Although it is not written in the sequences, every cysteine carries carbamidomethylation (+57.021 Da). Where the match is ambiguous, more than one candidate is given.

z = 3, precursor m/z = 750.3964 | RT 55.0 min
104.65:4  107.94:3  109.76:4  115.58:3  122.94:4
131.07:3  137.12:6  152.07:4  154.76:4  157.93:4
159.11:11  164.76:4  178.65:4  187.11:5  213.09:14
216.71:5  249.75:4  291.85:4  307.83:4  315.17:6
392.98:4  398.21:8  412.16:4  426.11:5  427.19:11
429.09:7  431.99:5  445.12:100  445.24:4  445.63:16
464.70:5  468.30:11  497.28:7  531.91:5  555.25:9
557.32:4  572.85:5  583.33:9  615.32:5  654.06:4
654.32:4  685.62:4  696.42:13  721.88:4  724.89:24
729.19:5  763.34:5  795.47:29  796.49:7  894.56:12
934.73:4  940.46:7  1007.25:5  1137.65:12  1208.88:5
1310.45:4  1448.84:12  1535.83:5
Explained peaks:
795.47	y7
724.89	y13 2+
159.11	a2
427.19	int. PDVD
468.30	y4
583.33	y5
398.21	b4-H2O
497.28	b5-H2O
315.17	b3
137.12	y1-H2O
187.11	b2
Likeliest peptide: SVQTVTGQPDVDQVVLDEAIK(+8)
Certainty: 90%
Not ruled out: none
PTMs: a heavy SILAC label on K21
Elemental formula: C90[13C]6H161N23[15N]2O36
Precursor mass error: -0.2 ppm
Bond coverage: 6 of 20
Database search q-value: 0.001

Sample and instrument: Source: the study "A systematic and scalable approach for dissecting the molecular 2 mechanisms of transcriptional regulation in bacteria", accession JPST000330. Species of origin: Escherichia coli. The digest was prepared with trypsin. Spectra were acquired by HCD fragmentation; the instrument was LTQ Orbitrap Elite.